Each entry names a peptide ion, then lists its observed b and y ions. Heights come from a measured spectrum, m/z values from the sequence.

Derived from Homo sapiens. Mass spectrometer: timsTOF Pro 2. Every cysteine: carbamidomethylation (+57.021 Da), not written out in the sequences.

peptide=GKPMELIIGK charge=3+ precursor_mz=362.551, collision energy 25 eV
mz:204.134 int:1.000 (y2)
mz:317.218 int:0.735 (y3)
mz:414.217 int:0.951 (b4)
mz:430.302 int:0.461 (y4)
mz:543.260 int:0.657 (b5)
mz:543.386 int:0.500 (y5)
mz:656.344 int:0.480 (b6)
mz:672.429 int:0.461 (y6)

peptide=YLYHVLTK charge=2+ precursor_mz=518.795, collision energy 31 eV
mz:460.313 int:0.771 (y4)
mz:597.372 int:0.566 (y5)
mz:676.345 int:0.687 (b5)
mz:760.435 int:1.000 (y6)
mz:789.429 int:0.663 (b6)
mz:873.519 int:0.807 (y7)

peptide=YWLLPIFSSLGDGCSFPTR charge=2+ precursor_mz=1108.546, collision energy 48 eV
mz:350.150 int:0.661 (b2)
mz:373.219 int:0.814 (y3)
mz:463.234 int:0.677 (b3)
mz:520.288 int:0.387 (y4)
mz:576.318 int:0.645 (b4)
mz:786.455 int:0.226 (b6)
mz:824.372 int:1.000 (y7)
mz:933.523 int:0.589 (b7)
mz:939.399 int:0.581 (y8)
mz:996.420 int:0.444 (y9)
mz:1020.555 int:0.161 (b8)
mz:1107.587 int:0.564 (b9)
mz:1109.504 int:0.314 (y10)
mz:1196.536 int:0.500 (y11)
mz:1283.568 int:0.669 (y12)
mz:1430.637 int:0.073 (y13)

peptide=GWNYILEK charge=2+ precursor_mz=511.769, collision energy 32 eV
mz:244.108 int:0.380 (b2)
mz:276.155 int:0.415 (y2)
mz:358.151 int:0.314 (b3)
mz:389.239 int:0.477 (y3)
mz:502.324 int:0.783 (y4)
mz:665.387 int:0.926 (y5)
mz:747.382 int:0.151 (b6)
mz:779.430 int:1.000 (y6)